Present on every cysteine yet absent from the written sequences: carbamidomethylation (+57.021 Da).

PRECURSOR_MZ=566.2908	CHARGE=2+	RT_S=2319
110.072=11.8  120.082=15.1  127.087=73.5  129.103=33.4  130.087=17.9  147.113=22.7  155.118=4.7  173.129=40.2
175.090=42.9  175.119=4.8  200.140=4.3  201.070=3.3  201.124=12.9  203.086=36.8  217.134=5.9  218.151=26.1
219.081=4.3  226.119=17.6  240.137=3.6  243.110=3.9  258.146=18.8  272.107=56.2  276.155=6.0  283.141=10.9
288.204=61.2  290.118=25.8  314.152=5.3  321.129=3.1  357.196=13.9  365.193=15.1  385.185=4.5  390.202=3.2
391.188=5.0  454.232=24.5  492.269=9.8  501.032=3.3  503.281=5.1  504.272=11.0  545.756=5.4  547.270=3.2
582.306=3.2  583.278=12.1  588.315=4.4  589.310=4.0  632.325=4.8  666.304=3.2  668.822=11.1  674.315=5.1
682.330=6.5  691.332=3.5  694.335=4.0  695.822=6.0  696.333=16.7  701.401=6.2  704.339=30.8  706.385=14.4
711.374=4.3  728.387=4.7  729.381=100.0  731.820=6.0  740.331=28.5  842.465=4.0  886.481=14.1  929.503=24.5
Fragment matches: y(1) +K = 147.113; y(2) +E = 276.155; y(3) +N(+0.98) = 391.188; y(4) +L = 504.272; y(5) +Q = 632.325; y(6) +P = 729.381; y(6)^2 = 365.193; y(7) +L = 842.465; y(8) +S = 929.503; b(2) +AM = 203.086; b(3) +S = 290.118; y(1)-H2O = 129.103; y(1)-NH3 = 130.087; y(2)-H2O = 258.146; y(6)-H2O = 711.374; b(3)-H2O = 272.107; a(2) = 175.090; internal SL-CO = 173.129; internal MS-H2O = 201.070; internal SL = 201.124; internal MS = 219.081; internal PQ = 226.119; internal PQLN(+0.98) = 454.232; internal PQLN(+0.98)E = 583.278
Candidates, best first:
* AMSLPQLN(+0.98)EK (0.55)
* AMSLPQ(+0.98)LNEK (0.45)
Source protein: Cdc42 effector protein 4 (CDC42EP4, Q9H3Q1); Location: 116-125; Species: Homo sapiens

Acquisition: The biological source of the sample is Homo sapiens. MS2 fragmentation method: HCD.